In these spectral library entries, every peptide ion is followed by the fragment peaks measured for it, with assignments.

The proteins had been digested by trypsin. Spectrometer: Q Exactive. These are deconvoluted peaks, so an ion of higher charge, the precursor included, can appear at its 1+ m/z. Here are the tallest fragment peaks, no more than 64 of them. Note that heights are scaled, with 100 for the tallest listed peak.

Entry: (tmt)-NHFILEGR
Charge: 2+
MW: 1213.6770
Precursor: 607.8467
| Peak m/z | int [%] | Annotation |
| :-: | :-: | :-: |
| 120.081 | 20 | imm(F) |
| 136.076 | 13 |  |
| 158.092 | 17 | y1-17 |
| 159.133 | 4 |  |
| 172.108 | 3 |  |
| 173.150 | 7 |  |
| 175.119 | 34 | y1 |
| 176.160 | 7 |  |
| 186.153 | 6 |  |
| 188.160 | 7 |  |
| 212.103 | 9 |  |
| 215.114 | 9 | y2-17 |
| 230.170 | 100 | tag ion |
| 232.140 | 43 | y2 |
| 241.139 | 4 |  |
| 247.197 | 3 |  |
| 248.181 | 14 |  |
| 273.212 | 3 |  |
| 285.134 | 7 |  |
| 301.207 | 6 |  |
| 315.259 | 23 |  |
| 316.218 | 7 | a1 |
| 318.122 | 4 |  |
| 326.146 | 5 |  |
| 327.130 | 7 |  |
| 335.149 | 35 |  |
| 343.253 | 18 |  |
| 344.213 | 21 | b1 |
| 376.275 | 7 |  |
| 378.177 | 6 |  |
| 380.208 | 3 |  |
| 398.218 | 3 | int HFI |
| 447.312 | 3 |  |
| 453.277 | 11 | a2 |
| 474.267 | 7 | y4 |
| 481.272 | 37 | b2 |
| 508.287 | 9 |  |
| 554.350 | 7 |  |
| 574.863 | 4 |  |
| 586.306 | 3 |  |
| 587.351 | 8 | y5 |
| 600.345 | 11 | a3 |
| 611.862 | 4 |  |
| 628.340 | 46 | b3 |
| 644.245 | 4 |  |
| 661.272 | 5 |  |
| 713.429 | 8 | a4 |
| 734.419 | 14 | y6 |
| 741.424 | 23 | b4 |
| 854.503 | 5 | b5 |
| 871.477 | 10 | y7 |
| 872.367 | 22 |  |
| 983.549 | 3 | b6 |
| 985.515 | 6 |  |
| 1039.529 | 5 |  |
| 1042.534 | 4 |  |
| 1056.549 | 29 |  |
| 1056.618 | 5 |  |
| 1057.482 | 3 |  |
| 1059.492 | 7 |  |
| 1059.557 | 31 |  |
| 1197.657 | 5 |  |
| 1214.679 | 47 | precursor |
| 1214.744 | 7 |  |
Match confidence: firm